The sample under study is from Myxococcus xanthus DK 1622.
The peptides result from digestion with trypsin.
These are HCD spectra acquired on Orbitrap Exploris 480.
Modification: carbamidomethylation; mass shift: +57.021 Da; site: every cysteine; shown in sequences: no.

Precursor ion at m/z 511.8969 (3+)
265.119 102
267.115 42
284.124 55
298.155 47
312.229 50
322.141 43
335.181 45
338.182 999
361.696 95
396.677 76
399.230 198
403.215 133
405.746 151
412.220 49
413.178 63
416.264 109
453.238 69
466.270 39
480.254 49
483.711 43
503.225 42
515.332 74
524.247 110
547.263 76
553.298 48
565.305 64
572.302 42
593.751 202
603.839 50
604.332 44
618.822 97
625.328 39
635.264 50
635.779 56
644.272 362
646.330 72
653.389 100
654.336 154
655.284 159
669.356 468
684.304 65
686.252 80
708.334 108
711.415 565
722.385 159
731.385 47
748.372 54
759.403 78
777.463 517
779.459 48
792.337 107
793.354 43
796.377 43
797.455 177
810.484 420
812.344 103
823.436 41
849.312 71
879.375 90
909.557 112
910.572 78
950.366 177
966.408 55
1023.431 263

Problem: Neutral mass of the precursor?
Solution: 1532.669 Da = 3 × (m/z − 1.00728).

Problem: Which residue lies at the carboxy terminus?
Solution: Residue: arginine (R).

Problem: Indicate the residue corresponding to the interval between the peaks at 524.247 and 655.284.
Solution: That is a gap of 131.037, so it matches methionine (M) (residue mass 131.040).

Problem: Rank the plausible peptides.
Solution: FVTYGSSHMADYR
Estimated probability: 99%
Could also be: -

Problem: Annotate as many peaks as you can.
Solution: internal-TYG 322.141 | y2+ 338.182 | y6++ 396.677 | y8++ 483.711 | y4+ 524.247 | y10++ 593.751 | y11-H2O++ 635.264 | y11++ 644.272 | y5+ 655.284 | y6+ 792.337 | y7+ 879.375 | y8+ 966.408 | y9+ 1023.431
Apparently also in the isolation window: FRDQVEDEVIQR/3 at m/z 511.93, with y3+ 416.264 | y4+ 515.332 | b4+ 547.263 | b5+ 646.330 | y6+ 759.403